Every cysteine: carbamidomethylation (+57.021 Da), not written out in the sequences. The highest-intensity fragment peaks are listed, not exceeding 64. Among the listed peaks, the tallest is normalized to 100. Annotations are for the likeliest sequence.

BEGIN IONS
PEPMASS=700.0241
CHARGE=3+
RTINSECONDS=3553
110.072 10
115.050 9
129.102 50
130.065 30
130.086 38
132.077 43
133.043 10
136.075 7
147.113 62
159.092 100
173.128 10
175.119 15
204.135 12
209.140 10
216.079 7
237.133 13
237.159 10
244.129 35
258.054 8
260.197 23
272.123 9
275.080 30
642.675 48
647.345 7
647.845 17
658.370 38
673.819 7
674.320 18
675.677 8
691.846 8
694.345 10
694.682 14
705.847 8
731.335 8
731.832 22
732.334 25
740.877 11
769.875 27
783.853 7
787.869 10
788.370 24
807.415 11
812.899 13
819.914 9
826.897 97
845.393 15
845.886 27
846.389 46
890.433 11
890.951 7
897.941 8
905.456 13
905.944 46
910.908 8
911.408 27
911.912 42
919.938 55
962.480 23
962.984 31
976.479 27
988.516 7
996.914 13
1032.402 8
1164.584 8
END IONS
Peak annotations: no ion series assigned
Possible identities: not identified

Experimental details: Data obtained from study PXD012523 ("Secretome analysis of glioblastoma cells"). Sample species: Homo sapiens. Sample conditions: strain: LN308 glioblastoma cell line; material: conditioned medium (secretome); medium: serum-free DMEM; extract: ethanol-precipitated proteins, tryptic digest. The protein sample was treated with trypsin for digestion. Fragmentation was carried out by HCD, with Q Exactive as the instrument.